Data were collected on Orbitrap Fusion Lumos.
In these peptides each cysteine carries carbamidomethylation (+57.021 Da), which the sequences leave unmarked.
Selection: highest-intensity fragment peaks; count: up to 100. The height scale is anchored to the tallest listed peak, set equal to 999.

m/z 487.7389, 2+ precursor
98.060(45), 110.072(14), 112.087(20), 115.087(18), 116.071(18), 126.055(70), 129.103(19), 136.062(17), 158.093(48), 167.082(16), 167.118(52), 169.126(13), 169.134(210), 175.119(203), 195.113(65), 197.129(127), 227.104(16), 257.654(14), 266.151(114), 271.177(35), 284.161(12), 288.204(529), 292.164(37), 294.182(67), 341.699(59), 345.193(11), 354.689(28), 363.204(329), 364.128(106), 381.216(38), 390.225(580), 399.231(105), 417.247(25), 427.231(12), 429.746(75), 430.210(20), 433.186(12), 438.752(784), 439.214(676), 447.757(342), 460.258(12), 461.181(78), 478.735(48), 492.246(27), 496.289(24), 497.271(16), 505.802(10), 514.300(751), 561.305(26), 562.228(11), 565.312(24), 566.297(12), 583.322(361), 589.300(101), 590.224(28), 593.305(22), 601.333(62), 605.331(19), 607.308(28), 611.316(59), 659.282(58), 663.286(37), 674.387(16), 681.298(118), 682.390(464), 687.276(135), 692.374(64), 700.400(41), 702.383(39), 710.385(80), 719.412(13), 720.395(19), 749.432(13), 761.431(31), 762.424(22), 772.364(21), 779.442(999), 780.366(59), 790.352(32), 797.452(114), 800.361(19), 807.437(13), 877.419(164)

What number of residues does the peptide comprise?
8 residues long.

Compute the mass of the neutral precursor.
Using (m/z − 1.00728) × 2, the mass is 973.463 Da.

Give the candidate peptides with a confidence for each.
PPS(ph)PDLLR (near certain, 98%)

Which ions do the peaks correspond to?
175.119 → y1 +R
288.204 → y2 +L
780.366 → y6
877.419 → y7 +P
439.214 → y7 2+
195.113 → b2 +PP
687.276 → b6
800.361 → b7 +L
158.093 → y1-NH3
271.177 → y2-NH3
682.390 → y6-H3PO4
341.699 → y6-H3PO4 2+
779.442 → y7-H3PO4
390.225 → y7-H3PO4 2+
430.210 → y7-H2O 2+
589.300 → b6-H3PO4
702.383 → b7-H3PO4
167.118 → a2
659.282 → a6
772.364 → a7
438.752 → p-H3PO4 2+
478.735 → p-H2O 2+
590.224 → PS(ph)PDL internal
112.087 → imm R-NH3

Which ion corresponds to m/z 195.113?
m/z: 195.113 | Ion: b2 | Description: the first 2 residues (PP), charge 1+

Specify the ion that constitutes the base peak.
The ion y7-H3PO4 accounts for m/z 779.442: the last 7 residues (PSPDLLR), charge 1+ after loss of phosphoric acid.